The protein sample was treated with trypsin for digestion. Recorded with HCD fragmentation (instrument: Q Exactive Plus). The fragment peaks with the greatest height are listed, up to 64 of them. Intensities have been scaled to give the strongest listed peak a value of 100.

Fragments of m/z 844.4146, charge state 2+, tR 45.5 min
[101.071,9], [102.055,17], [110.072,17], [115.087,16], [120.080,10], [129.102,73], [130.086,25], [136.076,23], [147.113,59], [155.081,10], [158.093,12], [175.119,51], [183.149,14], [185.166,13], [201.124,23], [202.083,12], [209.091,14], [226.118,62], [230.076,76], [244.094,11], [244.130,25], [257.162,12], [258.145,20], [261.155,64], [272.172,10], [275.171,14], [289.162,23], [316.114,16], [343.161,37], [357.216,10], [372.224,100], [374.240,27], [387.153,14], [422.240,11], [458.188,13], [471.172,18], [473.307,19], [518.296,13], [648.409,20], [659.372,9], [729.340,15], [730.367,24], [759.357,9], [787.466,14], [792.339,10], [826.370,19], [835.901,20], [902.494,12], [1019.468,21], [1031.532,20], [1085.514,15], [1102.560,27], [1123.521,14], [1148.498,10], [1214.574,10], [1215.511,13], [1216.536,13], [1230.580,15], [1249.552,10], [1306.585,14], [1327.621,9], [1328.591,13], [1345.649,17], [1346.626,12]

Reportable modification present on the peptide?
No.

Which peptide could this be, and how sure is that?
1. NDLDQAEDKADVLNK, probability 99%

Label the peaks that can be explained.
230.076 [b2], 129.102 [y1-18], 261.155 [y2], 147.113 [y1], 343.161 [b3], 374.240 [y3], 130.086 [y1-17], 244.130 [y2-17], 835.901 [prec-17^2+], 1031.532 [y9], 473.307 [y4], 1345.649 [y12], 102.055 [Imm-E], 316.114 [internal-AED], 787.466 [y7], 458.188 [b4], 1215.511 [b11], 202.083 [a2], 902.494 [y8], 357.216 [y3-17], 101.071 [Imm-Q], 659.372 [y6]

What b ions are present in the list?
b2, b3, b4 and b11.

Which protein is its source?
Rab GTPase-activating protein 1-like, isoform 10 (RABGAP1L, B7ZAP0), residues 46 to 60.

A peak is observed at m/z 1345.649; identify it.
m/z 1345.649: y12, the last 12 residues (DQAEDKADVLNK), charge 1+.